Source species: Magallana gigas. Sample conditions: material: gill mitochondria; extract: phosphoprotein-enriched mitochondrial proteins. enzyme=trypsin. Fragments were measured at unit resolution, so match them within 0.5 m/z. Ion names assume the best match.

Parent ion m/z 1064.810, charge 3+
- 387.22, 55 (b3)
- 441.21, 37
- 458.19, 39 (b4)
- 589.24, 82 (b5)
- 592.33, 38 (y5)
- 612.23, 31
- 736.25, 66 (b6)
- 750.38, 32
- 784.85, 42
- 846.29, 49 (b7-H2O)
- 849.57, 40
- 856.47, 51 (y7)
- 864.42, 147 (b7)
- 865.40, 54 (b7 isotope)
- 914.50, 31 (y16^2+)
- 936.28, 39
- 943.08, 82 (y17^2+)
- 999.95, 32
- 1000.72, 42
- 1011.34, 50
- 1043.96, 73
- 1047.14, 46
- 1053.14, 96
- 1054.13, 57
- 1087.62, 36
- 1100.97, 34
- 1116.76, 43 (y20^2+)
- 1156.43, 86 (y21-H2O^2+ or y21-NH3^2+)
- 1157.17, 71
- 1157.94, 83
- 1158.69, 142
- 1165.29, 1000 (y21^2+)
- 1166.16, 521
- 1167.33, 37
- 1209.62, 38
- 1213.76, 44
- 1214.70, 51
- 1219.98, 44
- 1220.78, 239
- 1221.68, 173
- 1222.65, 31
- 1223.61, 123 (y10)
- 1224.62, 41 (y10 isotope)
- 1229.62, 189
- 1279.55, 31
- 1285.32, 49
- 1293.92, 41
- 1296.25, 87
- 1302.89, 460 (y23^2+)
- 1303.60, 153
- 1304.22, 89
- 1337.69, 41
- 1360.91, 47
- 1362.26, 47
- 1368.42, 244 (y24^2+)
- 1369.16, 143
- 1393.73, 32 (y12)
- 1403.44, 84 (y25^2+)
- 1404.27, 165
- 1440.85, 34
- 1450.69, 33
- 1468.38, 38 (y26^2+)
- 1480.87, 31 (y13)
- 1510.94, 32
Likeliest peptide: C(cam)PEAMFQPSFLGMESSGIHETTYNSIMK
Certainty: 45%
Next best: C(cam)PEAMFQPSFLGMESSGLHETTYNSIMK (confidence 45%)
Leucine and isoleucine cannot be told apart here.